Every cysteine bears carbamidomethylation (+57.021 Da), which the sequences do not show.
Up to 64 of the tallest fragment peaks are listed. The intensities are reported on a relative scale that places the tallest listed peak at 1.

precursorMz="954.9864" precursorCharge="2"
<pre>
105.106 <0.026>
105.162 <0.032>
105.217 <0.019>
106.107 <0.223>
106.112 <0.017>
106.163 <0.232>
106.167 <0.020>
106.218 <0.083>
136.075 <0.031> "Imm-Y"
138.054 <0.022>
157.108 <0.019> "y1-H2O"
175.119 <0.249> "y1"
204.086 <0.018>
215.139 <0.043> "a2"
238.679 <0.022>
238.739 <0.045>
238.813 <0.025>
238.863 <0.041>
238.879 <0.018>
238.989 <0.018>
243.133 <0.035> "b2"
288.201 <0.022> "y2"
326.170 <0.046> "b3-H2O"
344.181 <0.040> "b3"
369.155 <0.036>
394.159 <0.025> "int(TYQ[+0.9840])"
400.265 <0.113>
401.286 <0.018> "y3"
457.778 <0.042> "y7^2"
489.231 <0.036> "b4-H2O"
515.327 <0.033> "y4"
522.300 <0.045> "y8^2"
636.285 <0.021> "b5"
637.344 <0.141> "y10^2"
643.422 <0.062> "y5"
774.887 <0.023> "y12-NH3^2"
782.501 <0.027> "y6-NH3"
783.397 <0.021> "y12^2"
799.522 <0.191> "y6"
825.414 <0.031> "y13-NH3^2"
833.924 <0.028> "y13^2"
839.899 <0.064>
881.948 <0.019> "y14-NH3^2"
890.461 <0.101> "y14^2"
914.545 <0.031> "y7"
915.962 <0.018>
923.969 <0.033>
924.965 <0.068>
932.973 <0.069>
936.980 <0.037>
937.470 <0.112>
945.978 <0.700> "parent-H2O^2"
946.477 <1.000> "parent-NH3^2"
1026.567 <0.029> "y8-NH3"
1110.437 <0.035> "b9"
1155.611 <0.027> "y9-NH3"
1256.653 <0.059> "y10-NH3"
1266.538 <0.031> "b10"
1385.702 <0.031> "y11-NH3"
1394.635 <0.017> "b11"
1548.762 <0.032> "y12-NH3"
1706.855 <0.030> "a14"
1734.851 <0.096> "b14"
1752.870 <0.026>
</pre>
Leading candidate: ELTYQ[+0.9840]TEEDRKNILR
How sure: 50%
Other candidates: ELTYQ[+0.9840]TEEDRKNLLR 50%
I/L variants: identical fragment masses.
Precursor neutral mass: 1907.958 Da

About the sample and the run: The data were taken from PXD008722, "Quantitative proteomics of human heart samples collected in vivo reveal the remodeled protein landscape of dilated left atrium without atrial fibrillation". The sample derives from Homo sapiens. Sample conditions: material: right atrium biopsy; clinical group: mitral valve regurgitation; fraction: 12. Protein cleavage by trypsin. Acquisition: HCD on Q Exactive.